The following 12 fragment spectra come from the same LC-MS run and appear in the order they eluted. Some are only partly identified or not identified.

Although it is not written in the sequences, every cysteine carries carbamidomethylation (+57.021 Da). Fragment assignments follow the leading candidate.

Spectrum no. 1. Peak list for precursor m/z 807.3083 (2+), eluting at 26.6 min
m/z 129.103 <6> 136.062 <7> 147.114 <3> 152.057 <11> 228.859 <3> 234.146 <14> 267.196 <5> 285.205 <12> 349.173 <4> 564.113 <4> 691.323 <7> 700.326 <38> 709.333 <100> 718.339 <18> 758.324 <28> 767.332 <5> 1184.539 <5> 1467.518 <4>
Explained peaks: 129.103 is y_1-18, 147.114 is y_1, 234.146 is y_2, 267.196 is b_2-18, 285.205 is b_2, 349.173 is y_3, 758.324 is p-98^2+, 1467.518 is b_12
Candidate: RKS[Phospho]LS[Phospho]DSESDDSK
How sure: very low
Runners-up: RKS[Phospho]LSDS[Phospho]ESDDSK [very low]; RKS[Phospho]LSDSES[Phospho]DDSK [very low]; RKSLS[Phospho]DSES[Phospho]DDSK [very low]
The peaks do not settle the modification site.

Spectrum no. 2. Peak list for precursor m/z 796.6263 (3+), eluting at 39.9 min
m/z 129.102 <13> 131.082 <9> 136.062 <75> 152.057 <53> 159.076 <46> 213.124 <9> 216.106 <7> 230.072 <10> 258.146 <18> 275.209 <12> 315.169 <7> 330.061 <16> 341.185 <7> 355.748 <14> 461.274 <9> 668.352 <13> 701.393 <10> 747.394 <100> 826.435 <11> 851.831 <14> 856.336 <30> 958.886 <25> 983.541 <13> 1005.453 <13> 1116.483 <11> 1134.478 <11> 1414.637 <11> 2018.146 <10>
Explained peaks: 129.102 is y_1-18, 131.082 is a_2, 159.076 is b_2, 258.146 is b_3, 275.209 is y_2, 315.169 is int. GEK, 341.185 is b_4-18, 461.274 is y_4, 1005.453 is y_9, 1116.483 is y_10-18, 1134.478 is y_10
Candidate: TGVTSTS[Phospho]DS[Phospho]EEEGDDQEGEKK
How sure: very low
Runners-up: TGVTS[Phospho]TS[Phospho]DSEEEGDDQEGEKK [very low]; TGVTS[Phospho]TSDS[Phospho]EEEGDDQEGEKK [very low]; TGVTST[Phospho]S[Phospho]DSEEEGDDQEGEKK [very low]
The peaks do not settle the modification site.

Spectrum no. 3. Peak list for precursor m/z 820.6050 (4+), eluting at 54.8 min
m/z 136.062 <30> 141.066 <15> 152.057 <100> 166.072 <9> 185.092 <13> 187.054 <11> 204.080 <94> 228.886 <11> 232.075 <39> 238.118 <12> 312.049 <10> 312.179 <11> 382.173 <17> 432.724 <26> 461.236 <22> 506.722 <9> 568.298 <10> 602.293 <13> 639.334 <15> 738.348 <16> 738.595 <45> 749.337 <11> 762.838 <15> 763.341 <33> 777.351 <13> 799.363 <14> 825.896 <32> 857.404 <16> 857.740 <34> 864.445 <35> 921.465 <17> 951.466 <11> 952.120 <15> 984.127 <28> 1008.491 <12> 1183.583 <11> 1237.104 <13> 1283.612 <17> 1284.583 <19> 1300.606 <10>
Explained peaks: 204.080 is a_2, 232.075 is b_2, 312.179 is y_2, 432.724 is y_7^2+, 461.236 is y_8^2+, 568.298 is y_4, 639.334 is y_5, 762.838 is y_31^4+, 777.351 is y_23^3+, 825.896 is y_17^2+, 864.445 is y_7, 921.465 is y_8, 1008.491 is y_9, 1283.612 is y_12
Candidate: CAPSAGS[Phospho]PAAAVGRES[Phospho]PGAAATSSSGPQAQQHR
How sure: low
Runners-up: CAPS[Phospho]AGSPAAAVGRES[Phospho]PGAAATSSSGPQAQQHR [very low]; CAPS[Phospho]AGS[Phospho]PAAAVGRESPGAAATSSSGPQAQQHR [very low]
The peaks do not settle the modification site.
Organism: Homo sapiens

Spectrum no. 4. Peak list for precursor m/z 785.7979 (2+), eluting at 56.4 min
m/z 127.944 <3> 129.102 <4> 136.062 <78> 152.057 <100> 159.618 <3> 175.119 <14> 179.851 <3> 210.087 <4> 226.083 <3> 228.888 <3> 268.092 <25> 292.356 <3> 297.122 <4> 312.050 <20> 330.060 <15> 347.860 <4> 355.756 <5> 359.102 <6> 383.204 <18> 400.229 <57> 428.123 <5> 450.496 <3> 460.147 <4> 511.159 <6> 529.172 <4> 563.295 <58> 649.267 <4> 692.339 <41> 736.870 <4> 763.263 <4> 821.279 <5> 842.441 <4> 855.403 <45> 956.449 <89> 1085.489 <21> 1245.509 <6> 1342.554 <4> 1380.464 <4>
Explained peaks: 175.119 is y_1, 383.204 is y_3-17, 400.229 is y_3, 563.295 is y_4, 692.339 is y_5, 855.403 is y_6, 956.449 is y_7, 1085.489 is y_8, 1245.509 is y_9
Candidate: AS[Phospho]SCETYEYPQR
How sure: low
Runners-up: ASS[Phospho]CETYEYPQR [low]
The peaks do not settle the modification site.
Organism: Homo sapiens

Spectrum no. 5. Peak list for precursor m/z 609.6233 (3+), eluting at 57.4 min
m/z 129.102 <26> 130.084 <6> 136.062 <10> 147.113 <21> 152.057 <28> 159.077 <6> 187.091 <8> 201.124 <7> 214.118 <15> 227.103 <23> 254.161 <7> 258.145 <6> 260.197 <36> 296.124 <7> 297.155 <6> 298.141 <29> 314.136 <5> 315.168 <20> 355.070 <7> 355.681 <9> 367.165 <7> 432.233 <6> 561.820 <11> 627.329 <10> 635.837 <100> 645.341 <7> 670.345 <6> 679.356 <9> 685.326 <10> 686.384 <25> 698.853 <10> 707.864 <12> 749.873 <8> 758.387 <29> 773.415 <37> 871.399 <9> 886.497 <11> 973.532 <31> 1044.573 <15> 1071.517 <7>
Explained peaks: 129.102 is y_1-18, 130.084 is y_1-17, 147.113 is y_1, 159.077 is int. TG, 201.124 is int. VT, 214.118 is b_3, 227.103 is int. PE, 258.145 is int. GVT, 260.197 is y_2, 296.124 is int. SPE-18, 297.155 is b_4-18, 298.141 is int. PEA, 314.136 is int. SPE, 315.168 is b_4, 635.837 is y_13-98^2+, 679.356 is y_14-98^2+, 685.326 is b_8, 686.384 is y_7-98, 707.864 is y_15-98^2+, 758.387 is y_16-98^2+, 773.415 is y_8-98, 871.399 is y_8, 886.497 is y_9-98, 973.532 is y_10-98, 1044.573 is y_11-98, 1071.517 is y_10
Candidate: GGVTGSPEASISGS[Phospho]KGDLK
How sure: fairly high
Runners-up: -
Share of listed intensity explained: 79%
Organism: Homo sapiens

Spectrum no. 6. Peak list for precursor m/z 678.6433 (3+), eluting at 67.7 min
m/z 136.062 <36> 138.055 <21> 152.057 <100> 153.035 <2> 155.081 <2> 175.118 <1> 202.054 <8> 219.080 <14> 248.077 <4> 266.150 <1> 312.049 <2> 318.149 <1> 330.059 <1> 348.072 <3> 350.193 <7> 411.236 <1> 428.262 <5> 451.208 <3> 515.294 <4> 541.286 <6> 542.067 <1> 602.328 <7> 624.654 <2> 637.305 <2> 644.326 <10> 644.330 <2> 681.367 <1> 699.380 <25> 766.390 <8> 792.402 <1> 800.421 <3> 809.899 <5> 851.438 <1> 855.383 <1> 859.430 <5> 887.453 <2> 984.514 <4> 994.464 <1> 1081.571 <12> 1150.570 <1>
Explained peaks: 155.081 is b_2-64, 175.118 is y_1, 219.080 is b_2, 318.149 is b_3, 350.193 is y_7^2+, 411.236 is y_4-17, 428.262 is y_4, 515.294 is y_5, 541.286 is y_11^2+, 602.328 is y_6, 644.326 is y_13-98^2+, 681.367 is y_7-18, 699.380 is y_7, 766.390 is y_15-98^2+, 800.421 is y_8, 809.899 is y_16-98^2+, 855.383 is b_8-98, 859.430 is y_17-98^2+, 887.453 is y_9, 984.514 is y_10, 1081.571 is y_11
Candidate: AM[Oxidation]VSPFHS[Phospho]PPSTPSSPGVR
How sure: high
Runners-up: -
Share of listed intensity explained: 39%
Organism: Homo sapiens

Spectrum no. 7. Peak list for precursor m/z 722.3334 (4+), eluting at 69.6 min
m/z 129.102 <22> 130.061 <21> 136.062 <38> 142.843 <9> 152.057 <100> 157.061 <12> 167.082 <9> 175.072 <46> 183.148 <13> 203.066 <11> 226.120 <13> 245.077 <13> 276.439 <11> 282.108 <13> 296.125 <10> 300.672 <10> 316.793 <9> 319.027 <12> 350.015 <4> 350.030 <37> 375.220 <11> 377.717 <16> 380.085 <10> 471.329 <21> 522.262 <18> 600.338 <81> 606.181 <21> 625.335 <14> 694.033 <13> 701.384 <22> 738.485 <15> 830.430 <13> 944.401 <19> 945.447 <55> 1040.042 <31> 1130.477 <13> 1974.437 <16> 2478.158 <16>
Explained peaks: 129.102 is y_1-18, 175.072 is a_2, 203.066 is b_2, 282.108 is b_3-18, 300.672 is y_5^2+, 375.220 is y_3, 380.085 is int. PDS[Phospho], 600.338 is y_5, 606.181 is int. PDS[Phospho]PE, 701.384 is y_6, 830.430 is y_7, 945.447 is y_8, 1040.042 is y_18^2+
Candidate: DSPDS[Phospho]PEPPNKKPLVEMDETPQVEK
How sure: medium
Runners-up: DS[Phospho]PDSPEPPNKKPLVEMDETPQVEK [very low]
The peaks do not settle the modification site.
Organism: Homo sapiens

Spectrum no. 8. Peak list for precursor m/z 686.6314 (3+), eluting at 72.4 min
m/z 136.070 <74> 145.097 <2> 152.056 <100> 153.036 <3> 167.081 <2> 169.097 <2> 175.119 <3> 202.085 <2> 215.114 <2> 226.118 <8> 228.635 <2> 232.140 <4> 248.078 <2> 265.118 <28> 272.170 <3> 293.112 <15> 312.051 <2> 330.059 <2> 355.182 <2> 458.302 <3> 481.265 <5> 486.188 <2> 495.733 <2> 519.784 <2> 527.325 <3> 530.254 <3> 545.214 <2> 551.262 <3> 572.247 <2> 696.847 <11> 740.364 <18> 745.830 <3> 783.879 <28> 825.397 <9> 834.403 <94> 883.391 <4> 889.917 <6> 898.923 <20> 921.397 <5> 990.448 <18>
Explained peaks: 175.119 is y_1, 215.114 is y_2-17, 232.140 is y_2, 265.118 is a_2, 293.112 is b_2, 458.302 is y_4, 481.265 is y_8-98^2+, 527.325 is y_5-98, 530.254 is y_8^2+, 696.847 is y_13-98^2+, 740.364 is y_14-98^2+, 745.830 is y_13^2+, 783.879 is y_15-98^2+, 834.403 is y_16-98^2+, 883.391 is y_16^2+, 898.923 is y_17-98^2+
Candidate: YETSSTSAGDRYDS[Phospho]LLGR
How sure: high
Runners-up: -
Share of listed intensity explained: 48%
Organism: Homo sapiens

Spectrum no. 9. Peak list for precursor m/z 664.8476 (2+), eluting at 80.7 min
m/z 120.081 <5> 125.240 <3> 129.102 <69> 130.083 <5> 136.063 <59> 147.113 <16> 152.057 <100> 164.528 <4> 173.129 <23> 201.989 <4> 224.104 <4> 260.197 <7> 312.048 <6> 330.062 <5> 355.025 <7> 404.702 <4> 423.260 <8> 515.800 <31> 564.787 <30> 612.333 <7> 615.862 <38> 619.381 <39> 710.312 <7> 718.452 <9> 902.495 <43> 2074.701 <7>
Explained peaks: 129.102 is y_1-18, 147.113 is y_1, 173.129 is a_2, 260.197 is y_2, 423.260 is y_3, 515.800 is y_9-98^2+, 564.787 is y_9^2+, 612.333 is b_6-98, 615.862 is p-98^2+, 619.381 is y_5, 710.312 is b_6, 718.452 is y_6, 902.495 is y_8-98
Candidate: SIKS[Phospho]DVPVYLK
How sure: high
Runners-up: -
Share of listed intensity explained: 61%
Organism: Homo sapiens

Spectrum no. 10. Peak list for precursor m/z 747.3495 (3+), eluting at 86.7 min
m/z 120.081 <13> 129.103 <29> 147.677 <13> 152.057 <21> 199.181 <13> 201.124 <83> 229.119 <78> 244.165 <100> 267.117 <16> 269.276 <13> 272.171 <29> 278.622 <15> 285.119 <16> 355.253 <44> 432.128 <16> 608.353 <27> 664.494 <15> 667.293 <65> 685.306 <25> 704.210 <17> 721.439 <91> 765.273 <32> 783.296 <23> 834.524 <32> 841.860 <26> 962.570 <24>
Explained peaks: 272.171 is y_2, 608.353 is b_6, 685.306 is y_6-98, 721.439 is b_7, 765.273 is y_6-18, 783.296 is y_6, 834.524 is b_8, 962.570 is b_9
Candidate: GSRPPLILQSQS[Phospho]LPCSS[Phospho]PR
How sure: low
Runners-up: GSRPPLILQS[Phospho]QSLPCSS[Phospho]PR [very low]; GSRPPLILQSQS[Phospho]LPCS[Phospho]SPR [very low]; GSRPPLILQSQSLPCS[Phospho]S[Phospho]PR [very low]
The peaks do not settle the modification site.
Organism: Homo sapiens

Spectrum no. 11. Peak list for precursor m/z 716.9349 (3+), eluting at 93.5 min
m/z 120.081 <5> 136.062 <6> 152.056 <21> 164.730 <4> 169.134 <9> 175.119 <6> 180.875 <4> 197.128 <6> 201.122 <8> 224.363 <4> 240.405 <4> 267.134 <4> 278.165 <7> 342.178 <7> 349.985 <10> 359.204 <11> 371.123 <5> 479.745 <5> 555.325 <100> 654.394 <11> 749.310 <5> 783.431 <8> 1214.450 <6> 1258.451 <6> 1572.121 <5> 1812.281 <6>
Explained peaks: 169.134 is int. VP-28, 175.119 is y_1, 197.128 is int. VP, 278.165 is y_5^2+, 342.178 is y_3-17, 359.204 is y_3, 371.123 is b_4-98, 555.325 is y_5, 654.394 is y_6, 783.431 is y_7
Candidate: GDS[Phospho]ES[Phospho]EEDEDLEVPVPSR
How sure: fairly high
Runners-up: -
Share of listed intensity explained: 62%
Organism: Homo sapiens

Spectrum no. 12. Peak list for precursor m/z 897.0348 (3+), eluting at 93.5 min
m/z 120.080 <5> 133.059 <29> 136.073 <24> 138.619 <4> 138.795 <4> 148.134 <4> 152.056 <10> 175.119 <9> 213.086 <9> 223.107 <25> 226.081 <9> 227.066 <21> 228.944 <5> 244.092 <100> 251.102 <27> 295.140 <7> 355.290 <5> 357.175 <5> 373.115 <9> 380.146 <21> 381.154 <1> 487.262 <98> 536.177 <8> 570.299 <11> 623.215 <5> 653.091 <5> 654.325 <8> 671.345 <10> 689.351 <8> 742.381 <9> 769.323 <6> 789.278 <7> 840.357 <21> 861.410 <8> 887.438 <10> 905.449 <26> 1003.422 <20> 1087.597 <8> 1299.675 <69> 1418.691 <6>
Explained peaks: 136.073 is Y immonium, 175.119 is y_1, 213.086 is int. PD, 223.107 is int. YS-28, 226.081 is b_2-18, 227.066 is b_2-17, 244.092 is b_2, 251.102 is int. YS, 357.175 is b_3, 373.115 is int. PDC, 487.262 is y_5, 536.177 is int. PDCY, 570.299 is y_6-98, 623.215 is int. PDCYS, 671.345 is y_7-98, 742.381 is y_8-98, 769.323 is y_7, 840.357 is y_8, 905.449 is y_9-98, 1003.422 is y_9
Candidate: DQLPDCYSTT[Phospho]PGGTLYATT[Phospho]PGGTR
How sure: low
Runners-up: DQLPDCYS[Phospho]TTPGGTLYATT[Phospho]PGGTR [very low]; DQLPDCYST[Phospho]TPGGTLYATT[Phospho]PGGTR [very low]; DQLPDCY[Phospho]STTPGGTLYATT[Phospho]PGGTR [very low]
The peaks do not settle the modification site.

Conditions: The analysed material came from Homo sapiens. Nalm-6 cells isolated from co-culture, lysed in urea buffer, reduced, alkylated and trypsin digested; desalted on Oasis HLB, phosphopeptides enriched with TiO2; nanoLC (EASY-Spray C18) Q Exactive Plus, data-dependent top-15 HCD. Protease for the digest: trypsin.